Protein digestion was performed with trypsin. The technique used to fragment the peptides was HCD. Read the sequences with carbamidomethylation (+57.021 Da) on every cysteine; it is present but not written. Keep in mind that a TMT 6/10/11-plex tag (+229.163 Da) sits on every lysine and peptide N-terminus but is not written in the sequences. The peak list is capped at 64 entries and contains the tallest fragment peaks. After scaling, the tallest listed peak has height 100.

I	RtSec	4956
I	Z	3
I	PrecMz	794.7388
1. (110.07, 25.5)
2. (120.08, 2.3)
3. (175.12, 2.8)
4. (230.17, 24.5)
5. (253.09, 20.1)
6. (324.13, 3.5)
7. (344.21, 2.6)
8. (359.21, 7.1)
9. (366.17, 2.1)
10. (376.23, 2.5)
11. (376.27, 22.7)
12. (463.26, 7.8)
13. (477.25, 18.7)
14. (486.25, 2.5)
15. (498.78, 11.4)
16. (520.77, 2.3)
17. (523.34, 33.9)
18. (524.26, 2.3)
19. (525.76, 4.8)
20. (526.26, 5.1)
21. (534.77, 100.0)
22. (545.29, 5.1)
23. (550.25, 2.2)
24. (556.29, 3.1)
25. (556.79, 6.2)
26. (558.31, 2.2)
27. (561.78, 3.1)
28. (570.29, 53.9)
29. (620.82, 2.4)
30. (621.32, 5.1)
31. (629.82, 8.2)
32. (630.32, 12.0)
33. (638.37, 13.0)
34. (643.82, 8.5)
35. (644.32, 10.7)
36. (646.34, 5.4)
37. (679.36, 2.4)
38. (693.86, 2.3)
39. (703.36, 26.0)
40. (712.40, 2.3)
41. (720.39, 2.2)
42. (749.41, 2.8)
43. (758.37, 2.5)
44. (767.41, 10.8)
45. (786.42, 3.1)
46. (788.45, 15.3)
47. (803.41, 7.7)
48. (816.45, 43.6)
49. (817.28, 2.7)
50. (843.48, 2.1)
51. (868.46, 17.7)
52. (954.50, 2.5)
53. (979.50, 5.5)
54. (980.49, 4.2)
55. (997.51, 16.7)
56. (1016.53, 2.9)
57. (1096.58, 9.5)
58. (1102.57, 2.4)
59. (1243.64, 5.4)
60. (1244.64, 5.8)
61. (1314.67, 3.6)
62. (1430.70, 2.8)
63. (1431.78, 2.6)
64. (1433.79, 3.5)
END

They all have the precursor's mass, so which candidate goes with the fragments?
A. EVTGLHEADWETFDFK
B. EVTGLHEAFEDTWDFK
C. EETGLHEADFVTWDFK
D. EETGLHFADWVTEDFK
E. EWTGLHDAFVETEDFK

E, that is, EWTGLHDAFVETEDFK.

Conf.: 99%
Ions assigned:
b7(2+) 534.77
b8(2+) 570.29
b5 816.45
y2 523.34
b4 703.36
Imm-H 110.07
cleaved tag 230.17
y1 376.27
internal HD 253.09
b6(2+) 477.25
y5 868.46
y6 997.51
a5 788.45
y3 638.37
y4 767.41
b9(2+) M+1 644.32
y7 1096.58
b9(2+) 643.82
b1 359.21
y8 M+1 1244.64
y6-H2O 979.50
y8 1243.64
b3 646.34
b2 545.29
b7-H2O(2+) M+1 526.26
b7-H2O(2+) 525.76
y9 1314.67
internal HDA 324.13
y4-H2O 749.41
Imm-F 120.08